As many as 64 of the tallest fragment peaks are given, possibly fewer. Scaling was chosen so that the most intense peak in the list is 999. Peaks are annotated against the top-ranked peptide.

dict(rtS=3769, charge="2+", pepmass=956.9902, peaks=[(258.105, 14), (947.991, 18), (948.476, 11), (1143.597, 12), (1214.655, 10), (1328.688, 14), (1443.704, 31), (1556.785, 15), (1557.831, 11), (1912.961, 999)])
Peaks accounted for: 1143.597: y9, 1214.655: y10, 1328.688: y11, 1443.704: y12, 1556.785: y13, 258.105: b2, 947.991: prec-H2O²⁺, 948.476: prec-NH3²⁺, 1912.961: prec
Likeliest peptide: EQVLDNAETYKTQVFK
Conf.: strong, 90%
Not ruled out: none
Modifications: none; Elemental formula: C85H133N21O29; Mass error: +4.2 ppm; Species: Pseudomonas fluorescens; Residues whose order the peaks leave open: E1-Q2, E8-K16

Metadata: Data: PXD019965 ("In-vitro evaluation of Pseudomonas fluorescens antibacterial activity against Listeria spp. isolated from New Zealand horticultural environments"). Taxonomy: Pseudomonas fluorescens. The sample: material: cells; medium: BHI broth; time: 24 h growth; extract: whole-cell lysate, tryptic digest. The protease used was trypsin. MS used: TripleTOF 6600.